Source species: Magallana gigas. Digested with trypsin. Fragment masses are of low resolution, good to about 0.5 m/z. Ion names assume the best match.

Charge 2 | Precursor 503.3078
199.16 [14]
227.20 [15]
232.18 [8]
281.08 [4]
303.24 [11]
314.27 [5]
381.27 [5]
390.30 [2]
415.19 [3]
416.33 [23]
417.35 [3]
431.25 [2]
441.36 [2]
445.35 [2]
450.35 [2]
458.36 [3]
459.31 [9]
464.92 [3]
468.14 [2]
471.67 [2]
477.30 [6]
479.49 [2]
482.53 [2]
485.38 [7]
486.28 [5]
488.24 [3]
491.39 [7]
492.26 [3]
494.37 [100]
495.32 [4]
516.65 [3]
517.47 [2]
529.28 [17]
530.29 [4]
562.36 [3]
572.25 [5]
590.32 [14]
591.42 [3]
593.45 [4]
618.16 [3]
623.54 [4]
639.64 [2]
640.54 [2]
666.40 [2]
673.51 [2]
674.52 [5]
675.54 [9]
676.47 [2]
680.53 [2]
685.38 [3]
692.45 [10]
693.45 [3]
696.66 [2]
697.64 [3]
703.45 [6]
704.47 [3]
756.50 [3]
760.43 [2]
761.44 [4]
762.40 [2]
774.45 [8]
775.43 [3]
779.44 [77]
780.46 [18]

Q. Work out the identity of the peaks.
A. 232.18 -> y(2); 303.24 -> y(3); 416.33 -> y(4); 529.28 -> y(5); 692.45 -> y(6); 779.44 -> y(7); 227.20 -> b(2); 314.27 -> b(3); 477.30 -> b(4); 590.32 -> b(5); 703.45 -> b(6); 774.45 -> b(7); 761.44 -> y(7)-H2O; 459.31 -> b(4)-H2O; 685.38 -> b(6)-H2O; 756.50 -> b(7)-H2O; 199.16 -> a(2); 675.54 -> a(6) or y(6)-NH3; 494.37 -> precursor-H2O++; 417.35 -> y(4) isotope; 530.29 -> y(5) isotope; 591.42 -> b(5) isotope; 693.45 -> y(6) isotope; 704.47 -> b(6) isotope; 775.43 -> b(7) isotope; 780.46 -> y(7) isotope

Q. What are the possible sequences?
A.
1) LLSYIIAGR (99%)